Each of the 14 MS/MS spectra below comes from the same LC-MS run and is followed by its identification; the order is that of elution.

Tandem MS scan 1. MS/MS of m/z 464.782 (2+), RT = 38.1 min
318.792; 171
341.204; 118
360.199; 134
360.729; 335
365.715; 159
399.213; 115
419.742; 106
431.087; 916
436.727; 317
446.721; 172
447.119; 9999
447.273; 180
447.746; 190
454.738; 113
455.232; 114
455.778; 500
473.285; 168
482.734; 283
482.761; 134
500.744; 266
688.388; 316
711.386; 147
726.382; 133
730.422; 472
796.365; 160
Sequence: VVTGVIGQR [90%]
Fragment matches:
y3 360.199
y7^2 365.715
prec-H2O^2 455.778
y4 473.285
y7 730.422

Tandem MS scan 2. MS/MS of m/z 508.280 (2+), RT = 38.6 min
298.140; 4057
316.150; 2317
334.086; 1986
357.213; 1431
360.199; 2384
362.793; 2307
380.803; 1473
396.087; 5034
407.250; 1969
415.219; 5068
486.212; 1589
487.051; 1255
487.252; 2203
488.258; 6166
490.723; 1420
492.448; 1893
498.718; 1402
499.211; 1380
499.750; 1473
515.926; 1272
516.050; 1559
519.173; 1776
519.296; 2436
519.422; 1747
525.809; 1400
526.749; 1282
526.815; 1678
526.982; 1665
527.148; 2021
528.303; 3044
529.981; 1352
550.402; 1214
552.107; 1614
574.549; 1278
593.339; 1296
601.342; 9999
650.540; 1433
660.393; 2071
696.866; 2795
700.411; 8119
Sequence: DSIVIQQGR [99%]
Fragment matches:
b3-H2O 298.140
b3 316.150
y3 360.199
y7^2 407.250
b4 415.219
y4 488.258
b5 528.303
y5 601.342
y6 700.411

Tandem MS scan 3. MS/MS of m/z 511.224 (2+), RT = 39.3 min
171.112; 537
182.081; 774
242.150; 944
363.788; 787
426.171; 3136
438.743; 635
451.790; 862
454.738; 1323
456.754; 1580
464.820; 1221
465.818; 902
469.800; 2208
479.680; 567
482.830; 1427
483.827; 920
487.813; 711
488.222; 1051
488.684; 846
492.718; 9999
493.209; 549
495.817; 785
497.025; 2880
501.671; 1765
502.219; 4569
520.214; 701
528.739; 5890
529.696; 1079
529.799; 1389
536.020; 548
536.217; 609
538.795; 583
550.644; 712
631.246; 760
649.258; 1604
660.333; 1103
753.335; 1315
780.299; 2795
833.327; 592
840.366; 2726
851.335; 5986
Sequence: GLAMEHGGSY [99%]
Fragment matches:
b2 171.112
y1 182.081
b3 242.150
y8^2 426.171
prec-H2O^2 502.219
y5 520.214
y6-H2O 631.246
y6 649.258
b8 753.335
y7 780.299
y8-H2O 833.327
b9 840.366
y8 851.335

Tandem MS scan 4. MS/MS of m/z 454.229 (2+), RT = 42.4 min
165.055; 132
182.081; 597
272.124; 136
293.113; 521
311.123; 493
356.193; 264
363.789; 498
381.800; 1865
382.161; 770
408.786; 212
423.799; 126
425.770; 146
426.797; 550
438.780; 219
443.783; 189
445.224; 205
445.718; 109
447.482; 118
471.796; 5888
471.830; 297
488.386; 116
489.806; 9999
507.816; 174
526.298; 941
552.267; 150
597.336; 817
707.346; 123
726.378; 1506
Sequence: VQQVAAEY [98%]
Fragment matches:
y1 182.081
AAE internal 272.124
y2-H2O 293.113
y2 311.123
b3 356.193
y3 382.161
prec-H2O^2 445.224
prec-NH3^2 445.718
b5 526.298
y5 552.267
b6 597.336
b7 726.378

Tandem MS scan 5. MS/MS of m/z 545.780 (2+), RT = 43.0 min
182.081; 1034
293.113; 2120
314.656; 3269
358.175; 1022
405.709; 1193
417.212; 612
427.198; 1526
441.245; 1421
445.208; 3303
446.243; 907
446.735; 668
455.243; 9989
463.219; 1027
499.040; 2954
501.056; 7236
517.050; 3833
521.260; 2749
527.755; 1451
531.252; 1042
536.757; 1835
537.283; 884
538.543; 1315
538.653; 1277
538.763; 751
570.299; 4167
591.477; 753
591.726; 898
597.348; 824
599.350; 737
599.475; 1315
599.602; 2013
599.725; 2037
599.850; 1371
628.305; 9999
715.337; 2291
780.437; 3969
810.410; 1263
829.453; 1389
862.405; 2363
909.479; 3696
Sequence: VQRDAPLEY [90%]
Fragment matches:
y1 182.081
y2-H2O 293.113
b8-H2O^2 446.243
b8^2 455.243
y4 521.260
b5 570.299
b7 780.437
b8 909.479
Likely interfering peptide: EVFSPPGSDR, charge 2, m/z 545.76; its peaks: b4 463.219, y5 531.252, y6 628.305, y7 715.337, y8 862.405

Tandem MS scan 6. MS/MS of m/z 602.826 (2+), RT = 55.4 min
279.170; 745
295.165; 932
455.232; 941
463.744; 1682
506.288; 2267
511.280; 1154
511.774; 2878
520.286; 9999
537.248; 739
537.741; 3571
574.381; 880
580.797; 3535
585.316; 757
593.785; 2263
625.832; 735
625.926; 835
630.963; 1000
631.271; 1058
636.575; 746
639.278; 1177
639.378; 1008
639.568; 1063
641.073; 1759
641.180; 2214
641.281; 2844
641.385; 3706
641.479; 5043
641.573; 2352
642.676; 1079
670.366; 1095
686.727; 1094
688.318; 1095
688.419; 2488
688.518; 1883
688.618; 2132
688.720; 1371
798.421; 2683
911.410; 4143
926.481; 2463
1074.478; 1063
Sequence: AQNSRIQQLF [90%]
Fragment matches:
y2 279.170
b8-NH3^2 455.232
b8^2 463.744
b9-H2O^2 511.280
b9-NH3^2 511.774
b9^2 520.286
b6 670.366
b7 798.421
b8 926.481

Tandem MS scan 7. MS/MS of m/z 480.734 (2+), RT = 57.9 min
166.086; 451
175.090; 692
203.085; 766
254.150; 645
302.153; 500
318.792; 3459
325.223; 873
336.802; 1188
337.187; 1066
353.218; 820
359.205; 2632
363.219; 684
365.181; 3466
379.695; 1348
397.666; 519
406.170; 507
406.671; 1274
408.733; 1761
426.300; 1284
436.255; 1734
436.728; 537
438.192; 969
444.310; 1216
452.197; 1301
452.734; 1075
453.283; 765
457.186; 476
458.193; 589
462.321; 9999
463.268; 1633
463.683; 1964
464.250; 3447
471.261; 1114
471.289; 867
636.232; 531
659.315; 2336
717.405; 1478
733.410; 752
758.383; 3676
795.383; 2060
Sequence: AMVGGHLEF [90%]
Fragment matches:
y1 166.086
a2 175.090
b2 203.085
b3 302.153
y7^2 379.695
y6 659.315
y7 758.383
b8 795.383

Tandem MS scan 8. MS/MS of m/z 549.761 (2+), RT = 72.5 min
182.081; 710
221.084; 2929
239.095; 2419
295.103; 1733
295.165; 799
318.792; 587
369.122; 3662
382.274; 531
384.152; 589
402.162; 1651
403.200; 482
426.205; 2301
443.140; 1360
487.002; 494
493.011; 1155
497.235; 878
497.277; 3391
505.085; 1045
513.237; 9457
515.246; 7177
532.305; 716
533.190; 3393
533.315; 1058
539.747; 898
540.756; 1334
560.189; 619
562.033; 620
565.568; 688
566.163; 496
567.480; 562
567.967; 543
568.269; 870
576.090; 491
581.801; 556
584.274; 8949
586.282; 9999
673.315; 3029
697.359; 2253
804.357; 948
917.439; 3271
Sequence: GQSEIASMLY [99%]
Fragment matches:
y1 182.081
y2 295.165
b4-H2O 384.152
b4 402.162
IASM internal 403.200
y3 426.205
b5-H2O 497.235
y4 513.237
b5 515.246
prec-H2O^2 540.756
b6-H2O 568.269
y5 584.274
b6 586.282
b7 673.315
y6 697.359
b8 804.357
b9 917.439

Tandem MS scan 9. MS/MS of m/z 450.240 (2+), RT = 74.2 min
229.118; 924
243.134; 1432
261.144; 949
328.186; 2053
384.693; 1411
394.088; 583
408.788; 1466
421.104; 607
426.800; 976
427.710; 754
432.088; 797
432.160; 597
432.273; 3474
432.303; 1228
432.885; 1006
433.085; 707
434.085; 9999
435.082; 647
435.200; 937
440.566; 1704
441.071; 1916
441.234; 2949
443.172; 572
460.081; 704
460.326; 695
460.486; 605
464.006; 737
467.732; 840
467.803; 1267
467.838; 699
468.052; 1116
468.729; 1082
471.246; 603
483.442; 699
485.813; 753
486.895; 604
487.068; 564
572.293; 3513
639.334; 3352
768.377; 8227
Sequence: VEVPDVEL [95%]
Fragment matches:
b2 229.118
y2-H2O 243.134
y2 261.144
b3 328.186
prec-H2O^2 441.234
y5 572.293
b6 639.334
b7 768.377

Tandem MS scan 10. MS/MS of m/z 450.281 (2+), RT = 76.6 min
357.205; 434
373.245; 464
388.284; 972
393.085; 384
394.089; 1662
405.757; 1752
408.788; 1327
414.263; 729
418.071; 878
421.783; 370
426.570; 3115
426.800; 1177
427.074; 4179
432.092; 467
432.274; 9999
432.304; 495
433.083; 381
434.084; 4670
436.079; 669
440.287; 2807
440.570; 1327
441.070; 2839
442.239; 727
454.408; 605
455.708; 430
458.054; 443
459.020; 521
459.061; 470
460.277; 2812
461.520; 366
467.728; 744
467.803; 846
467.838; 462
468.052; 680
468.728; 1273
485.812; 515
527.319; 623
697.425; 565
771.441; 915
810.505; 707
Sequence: ALLAASVALA [90%]
Fragment matches:
y4 373.245
b5 440.287
y5 460.277
b6 527.319
b8 697.425
b9 810.505

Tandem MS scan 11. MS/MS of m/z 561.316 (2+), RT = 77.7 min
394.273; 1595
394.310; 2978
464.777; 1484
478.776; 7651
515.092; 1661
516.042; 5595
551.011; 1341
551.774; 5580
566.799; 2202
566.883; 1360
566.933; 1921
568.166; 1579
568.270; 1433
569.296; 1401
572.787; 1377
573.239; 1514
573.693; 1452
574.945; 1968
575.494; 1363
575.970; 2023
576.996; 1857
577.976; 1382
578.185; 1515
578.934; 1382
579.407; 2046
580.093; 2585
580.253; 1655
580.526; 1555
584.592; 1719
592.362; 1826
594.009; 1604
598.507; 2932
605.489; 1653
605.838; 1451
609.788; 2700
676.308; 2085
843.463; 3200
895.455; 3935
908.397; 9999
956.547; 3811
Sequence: ILKEDPFLF [90%]
Fragment matches:
b8^2 478.776
b7 843.463
y7 895.455
b8 956.547

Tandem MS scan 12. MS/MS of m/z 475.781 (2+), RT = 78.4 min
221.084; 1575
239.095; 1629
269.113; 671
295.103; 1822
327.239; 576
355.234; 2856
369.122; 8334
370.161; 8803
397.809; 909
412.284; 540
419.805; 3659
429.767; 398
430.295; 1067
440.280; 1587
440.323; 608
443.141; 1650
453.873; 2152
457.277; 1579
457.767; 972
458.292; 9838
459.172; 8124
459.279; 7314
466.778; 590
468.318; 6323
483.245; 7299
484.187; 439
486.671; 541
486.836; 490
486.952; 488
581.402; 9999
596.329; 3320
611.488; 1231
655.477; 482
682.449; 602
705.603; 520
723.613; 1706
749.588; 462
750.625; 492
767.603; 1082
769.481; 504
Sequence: ALAVIITSY [99%]
Fragment matches:
y2 269.113
a4 327.239
b4 355.234
y3 370.161
a5 440.323
prec-H2O^2 466.778
b5 468.318
y4 483.245
b6 581.402
y5 596.329
b7 682.449
b8 769.481

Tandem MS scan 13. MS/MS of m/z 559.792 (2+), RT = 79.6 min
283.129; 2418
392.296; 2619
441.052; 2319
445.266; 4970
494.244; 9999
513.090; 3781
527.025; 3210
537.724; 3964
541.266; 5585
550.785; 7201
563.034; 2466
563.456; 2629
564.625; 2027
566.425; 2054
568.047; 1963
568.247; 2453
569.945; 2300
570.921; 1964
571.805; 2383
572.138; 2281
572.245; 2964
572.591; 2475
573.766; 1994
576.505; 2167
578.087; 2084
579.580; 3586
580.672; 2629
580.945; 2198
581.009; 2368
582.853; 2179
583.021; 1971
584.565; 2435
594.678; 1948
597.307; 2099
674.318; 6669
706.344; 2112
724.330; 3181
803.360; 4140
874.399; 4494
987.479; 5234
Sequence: IEAQTMEALL [90%]
Fragment matches:
y4 445.266
prec-H2O^2 550.785
b6 674.318
b7 803.360
b8 874.399
b9 987.479

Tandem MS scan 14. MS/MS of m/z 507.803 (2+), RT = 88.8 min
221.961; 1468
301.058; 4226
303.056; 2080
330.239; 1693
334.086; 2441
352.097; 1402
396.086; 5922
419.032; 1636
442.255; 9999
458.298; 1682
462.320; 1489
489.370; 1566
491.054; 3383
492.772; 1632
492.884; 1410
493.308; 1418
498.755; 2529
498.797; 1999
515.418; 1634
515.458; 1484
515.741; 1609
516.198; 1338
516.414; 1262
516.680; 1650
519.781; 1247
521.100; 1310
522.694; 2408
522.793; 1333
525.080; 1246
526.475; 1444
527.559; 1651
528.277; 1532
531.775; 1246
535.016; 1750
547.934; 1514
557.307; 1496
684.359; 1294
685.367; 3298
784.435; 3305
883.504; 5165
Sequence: FVNPVQVVL [90%] / GTKGNVQVVI [5%]
Another sequence also explains some of the peaks.
Fragment matches for the leading candidate:
y3 330.239
y4 458.298
prec-H2O^2 498.797
b5 557.307
b6 685.367
b7 784.435
b8 883.504

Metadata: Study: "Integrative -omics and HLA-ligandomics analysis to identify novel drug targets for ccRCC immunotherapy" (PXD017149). Sample organism: Homo sapiens. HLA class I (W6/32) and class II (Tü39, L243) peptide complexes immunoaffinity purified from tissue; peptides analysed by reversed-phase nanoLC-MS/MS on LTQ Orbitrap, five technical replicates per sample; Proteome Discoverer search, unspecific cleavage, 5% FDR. The sample: material: tumor tissue; clinical group: clear cell renal cell carcinoma; extract: HLA class I peptides (W6/32 immunoprecipitation). Which protease was used? None; the peptides were measured undigested. The instrument was LTQ Orbitrap, and the fragmentation method was CID.